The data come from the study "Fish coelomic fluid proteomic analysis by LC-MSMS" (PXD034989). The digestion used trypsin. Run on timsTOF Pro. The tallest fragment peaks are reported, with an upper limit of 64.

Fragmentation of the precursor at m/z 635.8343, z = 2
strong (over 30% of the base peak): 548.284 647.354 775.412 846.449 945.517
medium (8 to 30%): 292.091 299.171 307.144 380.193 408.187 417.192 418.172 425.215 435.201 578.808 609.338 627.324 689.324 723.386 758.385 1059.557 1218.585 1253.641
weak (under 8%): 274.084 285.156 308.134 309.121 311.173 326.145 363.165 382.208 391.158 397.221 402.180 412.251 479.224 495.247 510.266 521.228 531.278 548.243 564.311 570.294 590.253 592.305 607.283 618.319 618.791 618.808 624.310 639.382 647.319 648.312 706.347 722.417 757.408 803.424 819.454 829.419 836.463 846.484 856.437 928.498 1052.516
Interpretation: NPNVAQVIQC[Carbamidomethyl]K, secure, 99%
Mods: carbamidomethylation on C10 | Explained intensity: 74% | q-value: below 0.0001 | Observed mass: 1269.654 Da | Stretches of unproven order: C10-K11
Matched peaks: 285.156 = int(NVA), 299.171 = int(VAQ), 307.144 = y_2+, 308.134 = b_3-H2O+, 309.121 = b_3-NH3+, 311.173 = int(PNV), 326.145 = b_3+, 382.208 = int(PNVA), 397.221 = a_4+, 402.180 = int(IQC[Carbamidomethyl]), 408.187 = b_4-NH3+, 412.251 = int(AQVI), 417.192 = y_3-H2O+, 418.172 = y_3-NH3+, 425.215 = b_4+, 435.201 = y_3+, 479.224 = b_5-NH3+, 510.266 = int(PNVAQ), 548.284 = y_4+, 570.294 = y_10-NH3++, 578.808 = y_10++, 607.283 = b_6-NH3+, 609.338 = int(PNVAQV), 624.310 = b_6+, 627.324 = parent-NH3++, 647.354 = y_5+, 706.347 = b_7-NH3+, 723.386 = b_7+, 758.385 = y_6-NH3+, 775.412 = y_6+, 829.419 = y_7-NH3+, 836.463 = b_8+, 846.449 = y_7+, 928.498 = y_8-NH3+, 945.517 = y_8+, 1059.557 = y_9+